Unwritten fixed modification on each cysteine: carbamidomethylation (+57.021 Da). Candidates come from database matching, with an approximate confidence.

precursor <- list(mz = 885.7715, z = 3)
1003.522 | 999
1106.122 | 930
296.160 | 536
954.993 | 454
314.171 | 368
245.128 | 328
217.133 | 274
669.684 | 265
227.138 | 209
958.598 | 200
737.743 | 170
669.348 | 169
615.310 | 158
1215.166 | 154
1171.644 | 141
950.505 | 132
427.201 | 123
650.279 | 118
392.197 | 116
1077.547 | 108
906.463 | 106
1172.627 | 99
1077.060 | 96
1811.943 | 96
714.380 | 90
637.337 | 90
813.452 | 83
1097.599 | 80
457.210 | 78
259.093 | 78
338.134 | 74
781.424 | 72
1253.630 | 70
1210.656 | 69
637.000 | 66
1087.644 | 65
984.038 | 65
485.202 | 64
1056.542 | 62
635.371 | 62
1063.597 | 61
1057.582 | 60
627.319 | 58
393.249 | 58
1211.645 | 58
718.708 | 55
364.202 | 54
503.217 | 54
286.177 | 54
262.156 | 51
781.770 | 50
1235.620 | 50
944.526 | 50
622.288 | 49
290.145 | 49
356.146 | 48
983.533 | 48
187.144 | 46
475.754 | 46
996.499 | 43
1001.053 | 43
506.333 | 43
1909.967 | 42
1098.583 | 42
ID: EEPFFPPPEEFVFIHVVPVEDR
Assignment confidence: 0.99
Mods: none; Elemental formula: C128H179N27O35; Monoisotopic mass: 2654.3057 Da; Explained intensity: 35%; Cleavages seen: 13 of 21; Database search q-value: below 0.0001; Observed mass: 2654.293 Da
Peak labels: 259.09 (b2) | 290.15 (y2) | 338.13 (b3-H2O) | 356.15 (b3) | 392.20 (internal PFF) | 475.75 (y8(2+)) | 485.20 (b4-H2O) | 503.22 (b4) | 615.31 (y5) | 622.29 (a5) | 650.28 (b5) | 714.38 (y6) | 813.45 (y7) | 906.46 (y15(2+)) | 950.51 (y8) | 954.99 (y16(2+)) | 1003.52 (y17(2+)) | 1063.60 (y9) | 1077.06 (y18(2+)) | 1210.66 (y10) | 1811.94 (y15)

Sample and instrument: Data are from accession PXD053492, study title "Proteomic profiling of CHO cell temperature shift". Sample from Cricetulus griseus. Sample conditions: strain: CHO-K1 (monoclonal antibody producing); material: cells; medium: SFM-II; treatment: temperature shift to 31 °C. Enzyme: trypsin. Instrument: Orbitrap Eclipse, HCD.